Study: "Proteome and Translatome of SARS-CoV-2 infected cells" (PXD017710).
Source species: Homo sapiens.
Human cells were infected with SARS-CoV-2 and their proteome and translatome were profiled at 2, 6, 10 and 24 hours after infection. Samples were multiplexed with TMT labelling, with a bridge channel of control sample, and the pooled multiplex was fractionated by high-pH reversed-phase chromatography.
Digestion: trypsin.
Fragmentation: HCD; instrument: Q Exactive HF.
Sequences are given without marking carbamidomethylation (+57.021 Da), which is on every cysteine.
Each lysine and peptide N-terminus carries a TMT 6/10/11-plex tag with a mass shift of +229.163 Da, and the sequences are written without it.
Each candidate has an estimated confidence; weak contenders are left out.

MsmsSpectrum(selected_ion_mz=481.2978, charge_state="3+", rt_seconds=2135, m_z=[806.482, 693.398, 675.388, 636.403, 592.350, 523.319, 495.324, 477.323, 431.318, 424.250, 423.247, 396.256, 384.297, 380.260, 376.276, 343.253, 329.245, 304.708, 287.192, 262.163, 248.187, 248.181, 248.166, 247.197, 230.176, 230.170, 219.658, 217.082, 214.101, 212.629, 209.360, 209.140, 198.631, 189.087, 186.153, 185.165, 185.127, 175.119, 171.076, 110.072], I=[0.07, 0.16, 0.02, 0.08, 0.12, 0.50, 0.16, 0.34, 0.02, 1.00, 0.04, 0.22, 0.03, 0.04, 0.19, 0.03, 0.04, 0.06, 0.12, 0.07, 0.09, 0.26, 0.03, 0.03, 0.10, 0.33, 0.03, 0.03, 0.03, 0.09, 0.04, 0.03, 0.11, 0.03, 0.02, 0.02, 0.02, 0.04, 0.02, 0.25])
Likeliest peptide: GHVILTDTK
Probability: 99%
Competing matches: none in contention
Modifications: only the fixed ones
Formula: C59[13C]8H114N14[15N]2O18
Precursor error: +0.7 ppm
Matched intensity: 77%
Bonds covered: 8 of 8
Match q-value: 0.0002
Protein's organism: Homo sapiens
Order not shown by the fragments: none
Ions assigned:
- 376.276: y1
- 477.323: y2
- 592.350: y3
- 693.398: y4
- 806.482: y5
- 287.192: b1
- 424.250: b2
- 212.629: b2(2+)
- 523.319: b3
- 262.163: b3(2+)
- 636.403: b4
- 675.388: y4-H2O
- 396.256: a2
- 495.324: a3
- 189.087: internal TD-CO
- 217.082: internal TD
- 110.072: immonium H
- 230.170: whole tag